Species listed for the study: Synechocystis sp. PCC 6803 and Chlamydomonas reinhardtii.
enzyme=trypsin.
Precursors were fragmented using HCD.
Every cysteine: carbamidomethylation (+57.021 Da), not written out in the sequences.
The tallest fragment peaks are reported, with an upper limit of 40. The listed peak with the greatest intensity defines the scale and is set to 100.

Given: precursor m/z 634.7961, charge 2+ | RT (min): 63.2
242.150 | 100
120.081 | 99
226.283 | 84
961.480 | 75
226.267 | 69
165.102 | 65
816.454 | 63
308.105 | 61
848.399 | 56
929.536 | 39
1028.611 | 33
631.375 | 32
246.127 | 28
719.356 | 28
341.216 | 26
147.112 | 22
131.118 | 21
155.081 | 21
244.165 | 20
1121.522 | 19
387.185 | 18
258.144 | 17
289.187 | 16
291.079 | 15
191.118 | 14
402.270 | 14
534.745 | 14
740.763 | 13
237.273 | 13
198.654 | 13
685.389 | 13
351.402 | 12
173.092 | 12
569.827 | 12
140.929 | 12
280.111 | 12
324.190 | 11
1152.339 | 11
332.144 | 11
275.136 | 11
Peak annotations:
* 147.11 = y1
* 719.36 = y6
* 848.40 = y7
* 961.48 = y8
* 1121.52 = y9
* 308.11 = b2
* 258.14 = y2-H2O
* 387.19 = y3-H2O
* 280.11 = a2
* 120.08 = immonium F
Best match: FCIENSIEEK
Conf.: high
PTMs: only the fixed ones
Theoretical neutral mass: 1267.5755 Da
Error: +1.7 ppm
Intensity explained: 33%
Protein: Chromatin-remodelling complex ATPase ISWI2 (CHLRE_12g508150v5, Q4JLR9)
Organism: Chlamydomonas reinhardtii
Order not shown by the fragments: N5-E9